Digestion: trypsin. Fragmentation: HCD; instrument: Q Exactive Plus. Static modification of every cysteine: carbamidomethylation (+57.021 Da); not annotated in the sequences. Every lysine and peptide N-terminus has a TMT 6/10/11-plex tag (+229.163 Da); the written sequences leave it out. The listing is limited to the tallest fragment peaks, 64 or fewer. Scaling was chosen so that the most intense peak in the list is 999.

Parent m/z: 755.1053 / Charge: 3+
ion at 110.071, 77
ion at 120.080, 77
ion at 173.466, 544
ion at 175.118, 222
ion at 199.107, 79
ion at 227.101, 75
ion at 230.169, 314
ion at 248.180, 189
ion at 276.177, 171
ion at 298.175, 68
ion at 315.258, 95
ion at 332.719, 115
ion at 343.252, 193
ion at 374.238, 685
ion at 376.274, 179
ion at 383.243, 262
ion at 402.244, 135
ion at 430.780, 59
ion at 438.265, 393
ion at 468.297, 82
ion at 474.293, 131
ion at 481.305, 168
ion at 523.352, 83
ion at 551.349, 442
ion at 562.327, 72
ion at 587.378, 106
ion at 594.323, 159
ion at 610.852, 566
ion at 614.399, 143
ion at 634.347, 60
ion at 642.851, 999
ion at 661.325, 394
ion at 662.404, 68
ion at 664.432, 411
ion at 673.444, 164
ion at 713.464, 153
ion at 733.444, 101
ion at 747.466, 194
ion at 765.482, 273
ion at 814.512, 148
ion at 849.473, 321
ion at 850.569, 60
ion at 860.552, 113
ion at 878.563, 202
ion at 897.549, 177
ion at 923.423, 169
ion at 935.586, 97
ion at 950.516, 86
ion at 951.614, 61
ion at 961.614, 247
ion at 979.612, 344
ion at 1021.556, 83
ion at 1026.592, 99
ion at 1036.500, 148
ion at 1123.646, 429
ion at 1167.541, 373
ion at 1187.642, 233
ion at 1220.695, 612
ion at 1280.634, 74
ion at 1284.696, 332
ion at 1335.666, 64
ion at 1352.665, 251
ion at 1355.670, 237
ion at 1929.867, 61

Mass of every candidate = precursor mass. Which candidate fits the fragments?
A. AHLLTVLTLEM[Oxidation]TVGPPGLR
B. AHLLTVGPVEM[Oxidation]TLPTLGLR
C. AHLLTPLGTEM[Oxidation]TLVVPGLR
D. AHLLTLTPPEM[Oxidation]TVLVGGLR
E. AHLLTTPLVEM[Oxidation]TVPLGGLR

AHLLTLTPPEM[Oxidation]TVLVGGLR, candidate D.

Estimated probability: 99%
Matched peaks: 175.118: y1 +R, 402.244: y4 +GGL, 614.399: y6 +LV, 713.464: y7 +V, 814.512: y8 +T, 1187.642: y11 +PEM[Oxidation], 594.323: y11 2+, 1284.696: y12 +P, 642.851: y12 2+, 438.265: b2 +AH, 551.349: b3 +L, 276.177: b3 2+, 664.432: b4 +L, 332.719: b4 2+, 765.482: b5 +T, 383.243: b5 2+, 878.563: b6 +L, 979.612: b7 +T, 897.549: y9-CH4SO, 1026.592: y10-CH4SO, 1123.646: y11-CH4SO, 562.327: y11-CH4SO 2+, 1220.695: y12-CH4SO, 610.852: y12-CH4SO 2+, 747.466: b5-H2O, 374.238: b5-H2O 2+, 860.552: b6-H2O, 430.780: b6-H2O 2+, 481.305: b7-H2O 2+, 523.352: a3, 850.569: a6, 951.614: a7, 199.107: int TP, 227.101: int PE, 110.071: Imm-H, 230.169: intact tag